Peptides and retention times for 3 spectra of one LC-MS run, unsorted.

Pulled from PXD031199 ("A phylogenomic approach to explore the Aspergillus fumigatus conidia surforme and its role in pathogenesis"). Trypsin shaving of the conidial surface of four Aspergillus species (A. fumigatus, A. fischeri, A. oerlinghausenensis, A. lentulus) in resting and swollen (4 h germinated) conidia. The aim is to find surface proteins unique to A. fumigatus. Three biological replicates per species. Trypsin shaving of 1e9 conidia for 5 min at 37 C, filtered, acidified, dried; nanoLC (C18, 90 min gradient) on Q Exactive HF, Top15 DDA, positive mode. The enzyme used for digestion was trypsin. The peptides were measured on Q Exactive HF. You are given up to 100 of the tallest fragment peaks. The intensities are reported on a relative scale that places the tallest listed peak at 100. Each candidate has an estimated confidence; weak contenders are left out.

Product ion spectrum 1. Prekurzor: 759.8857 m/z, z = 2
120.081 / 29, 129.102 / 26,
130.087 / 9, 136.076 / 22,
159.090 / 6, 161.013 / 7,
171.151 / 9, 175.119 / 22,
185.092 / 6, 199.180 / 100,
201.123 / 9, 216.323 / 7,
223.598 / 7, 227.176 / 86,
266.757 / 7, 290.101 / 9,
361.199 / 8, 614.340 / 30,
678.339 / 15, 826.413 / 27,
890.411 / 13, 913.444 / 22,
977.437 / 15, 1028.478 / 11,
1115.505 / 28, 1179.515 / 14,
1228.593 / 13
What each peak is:
199.180  a2+
227.176  b2+
614.340  y5-CH4SO+
1115.505  y10-CH4SO+
175.119  y1+
678.339  y5+
1179.515  y10+
1228.593  y11-CH4SO+
890.411  y7+
1028.478  y9-CH4SO+
201.123  int. IS
290.101  int. SDS
361.199  y2+
185.092  int. SP
159.090  Imm-W
Best match: LLISDSPDGM[+15.9949]IWR
Assignment confidence: 0.99
tR = 54.2 min

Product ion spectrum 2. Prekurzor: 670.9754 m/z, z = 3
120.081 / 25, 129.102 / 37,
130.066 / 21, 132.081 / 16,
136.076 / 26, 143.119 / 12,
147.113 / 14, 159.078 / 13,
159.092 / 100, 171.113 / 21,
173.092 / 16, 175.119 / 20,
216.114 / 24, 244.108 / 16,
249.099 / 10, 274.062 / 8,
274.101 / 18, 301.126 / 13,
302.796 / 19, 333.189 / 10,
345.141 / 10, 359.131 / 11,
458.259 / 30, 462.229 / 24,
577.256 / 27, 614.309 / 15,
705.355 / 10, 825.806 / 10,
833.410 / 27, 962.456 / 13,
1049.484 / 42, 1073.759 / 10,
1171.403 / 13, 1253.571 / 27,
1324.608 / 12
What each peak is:
159.092  Imm-W
1049.484  b11+
833.410  y8+
577.256  y5+
1253.571  y12+
120.081  Imm-F
216.114  int. GW-CO
462.229  y4+
171.113  b2+
175.119  y1+
274.101  int. GDT
244.108  int. GW
173.092  int. TA
159.078  int. AS
143.119  a2+
1324.608  y13+
345.141  int. GDTA
333.189  y3+
705.355  y6+
Best match: IGGWGDTAGFSEGAKDEASR
Assignment confidence: 0.99
tR = 53.9 min

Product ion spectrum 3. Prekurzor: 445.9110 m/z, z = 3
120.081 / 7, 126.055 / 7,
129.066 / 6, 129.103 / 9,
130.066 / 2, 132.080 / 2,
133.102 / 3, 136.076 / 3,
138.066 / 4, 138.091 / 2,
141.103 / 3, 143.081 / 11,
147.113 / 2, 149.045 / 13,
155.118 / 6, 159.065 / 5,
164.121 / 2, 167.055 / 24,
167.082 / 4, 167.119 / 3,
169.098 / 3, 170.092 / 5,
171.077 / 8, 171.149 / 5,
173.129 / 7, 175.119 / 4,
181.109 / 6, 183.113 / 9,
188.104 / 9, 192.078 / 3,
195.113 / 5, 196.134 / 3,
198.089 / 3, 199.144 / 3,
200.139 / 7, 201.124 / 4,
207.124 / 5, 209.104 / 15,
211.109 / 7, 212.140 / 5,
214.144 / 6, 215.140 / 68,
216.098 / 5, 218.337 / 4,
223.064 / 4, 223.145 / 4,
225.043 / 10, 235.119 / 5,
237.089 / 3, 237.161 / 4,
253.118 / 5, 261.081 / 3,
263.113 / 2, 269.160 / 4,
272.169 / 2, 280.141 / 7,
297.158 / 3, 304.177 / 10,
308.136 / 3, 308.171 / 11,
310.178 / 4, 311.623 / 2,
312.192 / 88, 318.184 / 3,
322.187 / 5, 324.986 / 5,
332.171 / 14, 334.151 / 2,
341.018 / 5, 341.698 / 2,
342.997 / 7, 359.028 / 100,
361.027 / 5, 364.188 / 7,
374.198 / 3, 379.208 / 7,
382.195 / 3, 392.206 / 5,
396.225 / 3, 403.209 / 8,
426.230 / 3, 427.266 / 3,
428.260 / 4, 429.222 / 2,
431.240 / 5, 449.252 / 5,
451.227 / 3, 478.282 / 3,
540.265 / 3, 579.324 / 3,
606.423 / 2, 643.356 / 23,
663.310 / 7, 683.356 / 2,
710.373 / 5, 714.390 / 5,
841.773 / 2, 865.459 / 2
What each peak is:
312.192  y3+
215.140  y2+
643.356  y6+
332.171  int. PPH
308.171  int. VAH
188.104  a2+
403.209  int. HAPP
280.141  int. AHA
379.208  int. VAHA
714.390  y7+
216.098  b2+
322.187  y6++
431.240  y4-H2O+
449.252  y4+
198.089  b2-H2O+
396.225  b4-H2O+
426.230  y8++
297.158  b3-H2O+
429.222  int. PPHP
Best match: NTVVAHAPPHPPV
Assignment confidence: 0.99
tR = 47.6 min